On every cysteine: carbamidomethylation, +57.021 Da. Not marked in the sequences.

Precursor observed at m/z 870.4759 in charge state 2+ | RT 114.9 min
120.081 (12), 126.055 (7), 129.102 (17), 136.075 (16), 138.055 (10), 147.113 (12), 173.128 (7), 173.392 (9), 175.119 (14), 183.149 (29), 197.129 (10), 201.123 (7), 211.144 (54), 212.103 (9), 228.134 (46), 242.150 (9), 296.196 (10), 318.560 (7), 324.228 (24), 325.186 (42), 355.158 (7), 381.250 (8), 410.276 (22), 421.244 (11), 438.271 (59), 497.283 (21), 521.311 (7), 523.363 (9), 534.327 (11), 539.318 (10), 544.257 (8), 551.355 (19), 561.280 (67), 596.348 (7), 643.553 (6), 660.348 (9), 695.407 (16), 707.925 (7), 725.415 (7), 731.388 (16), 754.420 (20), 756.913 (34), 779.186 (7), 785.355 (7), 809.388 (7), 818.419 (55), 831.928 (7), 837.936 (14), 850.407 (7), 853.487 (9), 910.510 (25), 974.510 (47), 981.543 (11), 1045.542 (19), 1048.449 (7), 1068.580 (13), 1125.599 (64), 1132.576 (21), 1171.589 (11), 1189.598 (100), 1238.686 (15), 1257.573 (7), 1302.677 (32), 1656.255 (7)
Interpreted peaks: {"175.119": "y1", "561.280": "y5", "660.348": "y6", "731.388": "y7", "818.419": "y8", "974.510": "y10", "1045.542": "y11", "1132.576": "y12", "1189.598": "y13", "1302.677": "y14", "756.913": "y16^2", "228.134": "b2", "325.186": "b3", "438.271": "b4", "551.355": "b5", "695.407": "b7", "497.283": "y5-64", "544.257": "y5-17", "596.348": "y6-64", "754.420": "y8-64", "853.487": "y9-64", "910.510": "y10-64", "981.543": "y11-64", "1068.580": "y12-64", "1125.599": "y13-64", "1171.589": "y13-18", "1238.686": "y14-64", "421.244": "b4-17", "534.327": "b5-17", "410.276": "a4", "523.363": "a5", "183.149": "int(PL-28)", "197.129": "int(VP)", "211.144": "int(PL)", "212.103": "int(NP)", "324.228": "int(PLI)", "381.250": "int(PLIG)", "539.318": "int(PLIGSA)"}
What it could be: {"INPLIGSAGVSAVPM(ox)AAR": "99%"}
Molecular formula: C75H130N22O23S | Precursor error: -1.6 ppm | Matched intensity: 82% | Bond coverage: 12 of 17 | Residues the ladder does not order: I1-N2, G9-V10, P14-A17

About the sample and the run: Digestion was done with trypsin. The mass spectrometer used was Orbitrap Fusion, with HCD as the fragmentation method.